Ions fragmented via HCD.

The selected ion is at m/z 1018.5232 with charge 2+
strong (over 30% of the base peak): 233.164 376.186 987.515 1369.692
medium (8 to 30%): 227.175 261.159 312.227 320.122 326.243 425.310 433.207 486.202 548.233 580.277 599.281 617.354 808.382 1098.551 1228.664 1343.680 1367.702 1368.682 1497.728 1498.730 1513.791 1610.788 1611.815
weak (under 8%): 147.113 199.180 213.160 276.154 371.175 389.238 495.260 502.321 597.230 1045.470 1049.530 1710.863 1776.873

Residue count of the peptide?
The peptide is 17 residues long.

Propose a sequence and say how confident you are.
1. FIDFGLDLQPC(+57.02)IDLIEK - near certain, 99%

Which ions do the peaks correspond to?
y(1) 147.11
LI-CO internal 199.18
LI internal 227.18
a(2) 233.16
b(2) 261.16
y(2) 276.15
DFG internal 320.12
PC(+57.02)I internal 371.18
b(3) 376.19
y(3) 389.24
IDFG internal 433.21
PC(+57.02)ID internal 486.20
y(4) 502.32
b(5) 580.28
PC(+57.02)IDL internal 599.28
y(5) 617.35
b(7) 808.38
y(8) 987.52
b(9) 1049.53
y(9)-NH3 1098.55
y(10) 1228.66
y(11) 1343.68
y(13) 1513.79

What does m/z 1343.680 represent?
The peak at m/z 1343.680 is assigned to y(11), which represents the last 11 residues (DLQPCIDLIEK), charge 1+.

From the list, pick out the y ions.
y1, y2, y3, y4, y5, y8, y10, y11 and y13.